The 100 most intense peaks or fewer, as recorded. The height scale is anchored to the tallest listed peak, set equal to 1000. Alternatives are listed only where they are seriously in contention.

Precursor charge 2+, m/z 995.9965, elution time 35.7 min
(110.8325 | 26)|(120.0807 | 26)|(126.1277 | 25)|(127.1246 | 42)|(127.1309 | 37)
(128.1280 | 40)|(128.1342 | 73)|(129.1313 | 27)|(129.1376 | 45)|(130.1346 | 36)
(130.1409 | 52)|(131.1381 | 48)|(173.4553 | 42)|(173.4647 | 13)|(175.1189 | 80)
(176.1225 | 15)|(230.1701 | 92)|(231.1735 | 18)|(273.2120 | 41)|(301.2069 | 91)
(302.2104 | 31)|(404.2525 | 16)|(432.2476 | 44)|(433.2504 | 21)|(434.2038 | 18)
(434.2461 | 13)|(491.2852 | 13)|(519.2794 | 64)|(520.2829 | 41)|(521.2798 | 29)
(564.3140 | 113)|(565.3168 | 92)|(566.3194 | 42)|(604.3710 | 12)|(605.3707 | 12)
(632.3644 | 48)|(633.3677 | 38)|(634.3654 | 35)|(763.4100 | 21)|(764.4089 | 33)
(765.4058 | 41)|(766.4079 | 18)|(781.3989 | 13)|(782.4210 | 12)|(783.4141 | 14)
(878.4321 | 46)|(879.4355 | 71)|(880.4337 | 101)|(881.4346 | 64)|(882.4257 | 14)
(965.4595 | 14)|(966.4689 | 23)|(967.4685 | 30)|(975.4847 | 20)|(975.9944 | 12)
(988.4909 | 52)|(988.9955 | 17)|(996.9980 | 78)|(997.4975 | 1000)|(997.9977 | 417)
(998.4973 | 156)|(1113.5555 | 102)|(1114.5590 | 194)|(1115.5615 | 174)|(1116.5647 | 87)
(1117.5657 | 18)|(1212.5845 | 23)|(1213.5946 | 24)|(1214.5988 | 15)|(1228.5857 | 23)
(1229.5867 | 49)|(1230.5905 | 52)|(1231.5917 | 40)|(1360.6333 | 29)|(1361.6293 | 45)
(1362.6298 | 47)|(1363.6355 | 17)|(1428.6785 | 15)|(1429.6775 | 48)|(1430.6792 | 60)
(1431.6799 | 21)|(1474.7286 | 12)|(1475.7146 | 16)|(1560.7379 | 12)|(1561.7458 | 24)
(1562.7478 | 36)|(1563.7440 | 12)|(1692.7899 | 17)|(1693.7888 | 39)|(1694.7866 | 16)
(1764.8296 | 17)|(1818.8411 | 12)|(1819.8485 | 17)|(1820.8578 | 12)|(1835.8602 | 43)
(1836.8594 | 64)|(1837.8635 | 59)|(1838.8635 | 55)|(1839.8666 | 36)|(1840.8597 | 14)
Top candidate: (+229.16)-AMSIMN(+0.98)SFVTDIFER (99%)
Modified residues: a TMT 6/10/11-plex tag on the N-terminus and deamidation on N6
Chemical formula: C85[13C]4H140N19[15N]O27S2
Calculated mass: 1989.9743 Da
Mass error: +2.1 ppm
Cleavages seen: 9 of 14
From protein: Histone H2B type 1-A (H2BC1, Q96A08)
Organism: Homo sapiens
Measured neutral mass: 1989.978 Da
Identified fragments:
564.3140 y(4)+
1113.5555 y(9)+
230.1701 cleaved tag
301.2069 b(1)+
175.1189 y(1)+
128.1342 tag reporter
519.2794 b(3)+
130.1409 tag reporter
131.1381 tag reporter
632.3644 b(4)+
878.4321 b(6)+
129.1376 tag reporter
432.2476 b(2)+
127.1246 tag reporter
273.2120 a(1)+
520.2829 b(3)+ isotope
128.1280 tag reporter
633.3677 b(4)+ isotope
127.1309 tag reporter
130.1346 tag reporter
302.2104 b(1)+ isotope
129.1313 tag reporter
120.0807 imm F
126.1277 tag reporter
1228.5857 y(10)+
763.4100 b(5)+
433.2504 b(2)+ isotope
231.1735 cleaved tag isotope
434.2038 y(3)-NH3+
404.2525 a(2)+
176.1225 y(1)+ isotope
965.4595 b(7)+
491.2852 a(3)+
604.3710 a(4)+

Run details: Source organism: Homo sapiens. Conditions of this sample: material: sperm from semen; clinical group: normal. Protease: trypsin. Setup: Orbitrap Fusion, HCD.